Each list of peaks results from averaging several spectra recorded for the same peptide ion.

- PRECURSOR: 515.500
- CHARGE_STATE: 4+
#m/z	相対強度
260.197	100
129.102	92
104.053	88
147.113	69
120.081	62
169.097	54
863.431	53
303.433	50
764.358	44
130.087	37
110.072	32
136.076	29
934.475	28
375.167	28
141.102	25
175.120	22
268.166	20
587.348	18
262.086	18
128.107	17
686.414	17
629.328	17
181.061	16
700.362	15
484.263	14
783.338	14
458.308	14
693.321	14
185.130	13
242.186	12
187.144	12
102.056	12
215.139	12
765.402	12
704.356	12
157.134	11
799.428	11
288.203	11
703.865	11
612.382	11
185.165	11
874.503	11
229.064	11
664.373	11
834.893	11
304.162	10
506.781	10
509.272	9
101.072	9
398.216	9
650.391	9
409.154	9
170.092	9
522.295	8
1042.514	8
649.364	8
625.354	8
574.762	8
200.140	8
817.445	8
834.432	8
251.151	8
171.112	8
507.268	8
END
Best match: M(ox)NMFLHNINYDKFDIK 0.70; alternatively MNM(ox)FLHNINYDKFDIK 0.25
Assigned peaks (top candidate): 147.11 (y1) | 260.20 (y2) | 522.30 (y4) | 650.39 (y5) | 765.40 (y6) | 1042.51 (y8) | 703.87 (y11^2) | 507.27 (y12^3) | 262.09 (b2) | 129.10 (y1-H2O) | 130.09 (y1-NH3) | 242.19 (y2-H2O) | 398.22 (internal FLH) | 104.05 (imm. M) | 110.07 (imm. H) | 120.08 (imm. F) | 136.08 (imm. Y) | 704.36 (y11^2 13C)

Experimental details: The sample was obtained from Escherichia coli. Tandem mass spectra were obtained by HCD.